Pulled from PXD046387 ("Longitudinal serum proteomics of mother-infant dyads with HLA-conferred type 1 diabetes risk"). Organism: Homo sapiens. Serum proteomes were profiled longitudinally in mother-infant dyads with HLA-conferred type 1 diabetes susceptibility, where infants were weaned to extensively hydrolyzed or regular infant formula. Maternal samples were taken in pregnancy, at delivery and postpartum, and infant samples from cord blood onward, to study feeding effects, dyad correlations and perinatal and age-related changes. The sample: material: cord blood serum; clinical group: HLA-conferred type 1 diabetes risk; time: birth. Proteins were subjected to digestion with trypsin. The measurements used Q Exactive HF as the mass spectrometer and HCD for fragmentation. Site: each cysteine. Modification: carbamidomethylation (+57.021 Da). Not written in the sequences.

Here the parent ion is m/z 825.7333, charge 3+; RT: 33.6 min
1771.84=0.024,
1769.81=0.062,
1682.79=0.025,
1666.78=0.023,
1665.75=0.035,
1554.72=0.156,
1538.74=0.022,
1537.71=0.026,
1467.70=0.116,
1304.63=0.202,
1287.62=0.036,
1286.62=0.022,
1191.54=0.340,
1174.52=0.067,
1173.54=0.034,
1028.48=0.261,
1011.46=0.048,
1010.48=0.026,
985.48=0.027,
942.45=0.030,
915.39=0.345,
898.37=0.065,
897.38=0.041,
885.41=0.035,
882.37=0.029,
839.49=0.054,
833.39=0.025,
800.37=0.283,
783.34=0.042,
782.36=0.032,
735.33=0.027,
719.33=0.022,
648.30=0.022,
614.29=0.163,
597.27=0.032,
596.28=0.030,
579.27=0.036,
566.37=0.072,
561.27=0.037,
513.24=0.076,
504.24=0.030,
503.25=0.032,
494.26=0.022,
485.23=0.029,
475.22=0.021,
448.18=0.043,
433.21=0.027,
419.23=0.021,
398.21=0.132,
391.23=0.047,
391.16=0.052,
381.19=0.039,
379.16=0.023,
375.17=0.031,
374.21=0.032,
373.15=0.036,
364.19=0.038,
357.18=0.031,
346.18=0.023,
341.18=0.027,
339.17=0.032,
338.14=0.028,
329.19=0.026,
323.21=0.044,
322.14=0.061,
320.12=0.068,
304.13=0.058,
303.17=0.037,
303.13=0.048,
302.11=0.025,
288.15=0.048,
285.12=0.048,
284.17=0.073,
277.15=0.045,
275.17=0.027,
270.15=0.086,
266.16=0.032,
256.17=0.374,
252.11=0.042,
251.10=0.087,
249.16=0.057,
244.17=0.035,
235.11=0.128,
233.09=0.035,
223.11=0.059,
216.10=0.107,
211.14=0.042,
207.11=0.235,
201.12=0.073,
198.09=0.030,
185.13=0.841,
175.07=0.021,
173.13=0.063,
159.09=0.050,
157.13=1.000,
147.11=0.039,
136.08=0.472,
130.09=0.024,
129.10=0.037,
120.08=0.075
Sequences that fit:
1) AIAYSSLSQSYLYIDWTDNHK | 0.99
Molecular formula: C113H163N27O36; Theoretical neutral mass: 2474.1754 Da; Mass error: +1.1 ppm; Bond coverage: 17 of 20; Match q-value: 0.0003; Source protein: Complement C5 (C5, P01031); Location: 454-474; Taxon: Homo sapiens; Residues whose order the peaks leave open: A1-I2, S5-L7
Matched peaks: a_2 = 157.13, b_2 = 185.13, imm Y = 136.08, b_3 = 256.17, y_7 = 915.39, y_9 = 1191.54, y_6 = 800.37, y_8 = 1028.48, AY-CO internal = 207.11, y_10 = 1304.63, y_5 = 614.29, y_12 = 1554.72, y_3 = 398.21, AY internal = 235.11, y_11 = 1467.70, SQ internal = 216.10, YS internal = 251.10, SSL-H2O internal = 270.15, y_4 = 513.24, y_2 = 284.17, SL internal = 201.12, YSS-H2O internal = 320.12, y_9-NH3 = 1174.52, y_7-NH3 = 898.37, SL-CO internal = 173.13, y_14 = 1769.81, AYS internal = 322.14, YS-CO internal = 223.11, AYS-H2O internal = 304.13, YL-CO internal = 249.16, imm W = 159.09, SSL internal = 288.15, SQS internal = 303.13, SQS-H2O internal = 285.12, a_4 = 391.23, YL internal = 277.15, y_6-NH3 = 783.34, NH internal = 252.11, y_7-H2O = 897.38, y_1 = 147.11, y_3-NH3 = 381.19, y_1-H2O = 129.10, YS-H2O internal = 233.09, y_13-NH3 = 1665.75, y_14++ = 885.41, y_2-H2O = 266.16, y_5-NH3 = 597.27, y_6-H2O = 782.36, y_9++ = 596.28, SQ-H2O internal = 198.09, YSS internal = 338.14, DW internal = 302.11, y_13 = 1682.79, y_1-NH3 = 130.09, QSY internal = 379.16, y_10-H2O = 1286.62, SS internal = 175.07, b_4 = 419.23